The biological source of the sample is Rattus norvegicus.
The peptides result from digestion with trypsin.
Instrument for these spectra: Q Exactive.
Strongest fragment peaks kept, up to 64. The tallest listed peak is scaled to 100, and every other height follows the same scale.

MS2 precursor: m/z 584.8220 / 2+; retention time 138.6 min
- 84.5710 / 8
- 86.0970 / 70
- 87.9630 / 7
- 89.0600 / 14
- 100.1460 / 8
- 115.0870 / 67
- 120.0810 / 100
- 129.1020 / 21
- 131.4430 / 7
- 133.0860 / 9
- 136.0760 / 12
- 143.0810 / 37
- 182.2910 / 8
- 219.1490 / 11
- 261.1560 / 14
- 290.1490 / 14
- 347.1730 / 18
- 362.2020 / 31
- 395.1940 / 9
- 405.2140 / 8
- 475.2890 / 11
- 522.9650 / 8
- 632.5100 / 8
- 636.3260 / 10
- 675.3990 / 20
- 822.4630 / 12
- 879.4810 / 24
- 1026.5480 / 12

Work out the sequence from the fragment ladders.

For precursor m/z 584.8220 and charge 2+: neutral mass 1167.629 Da.

From a start of water plus a proton (19.018), the y ions read from the C-terminal end:
y2 261.1560: +242.1382 = a gap (could be E + L/I, or K + N, in either order)
y3 362.2020: +101.0460 = T
y4 475.2890: +113.0870 = L/I
y6 675.3990: +200.1100 = a gap (could be L/I + S, or T + V, in either order)
y7 822.4630: +147.0640 = F
y8 879.4810: +57.0180 = G
y9 1026.5480: +147.0670 = F
From: last y ion; to: whole peptide (MH+); difference: 142.09 = maybe A + A

Starting from a proton (1.007), the b series reads from the N-terminus:
b 143.0810: +142.0737 = maybe A + A
b 290.1490: +147.0680 = F
b 347.1730: +57.0240 = G

So far the sequence reads [142.0737]FGF[200.1100]LT[242.1382], with masses in place of the unread parts. Mass does not tell L from I, so L stands for either.

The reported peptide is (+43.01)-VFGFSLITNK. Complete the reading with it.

The gap of 142.0737 is (+43.01)-V, calculated 142.074.
The gap of 200.1100 is SL, calculated 200.116.
The gap of 242.1382 is NK, calculated 242.138.
Total: 1167.629 Da calculated, 1167.629 Da from the precursor.

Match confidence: fairly confident, 90%
Assignments: [(86.0970, "Imm-L/I"), (115.0870, "a1"), (120.0810, "Imm-F"), (129.1020, "y1-18"), (143.0810, "b1"), (261.1560, "y2"), (290.1490, "b2"), (347.1730, "b3"), (362.2020, "y3"), (405.2140, "int(GFSL)"), (475.2890, "y4"), (675.3990, "y6"), (822.4630, "y7"), (879.4810, "y8"), (1026.5480, "y9")]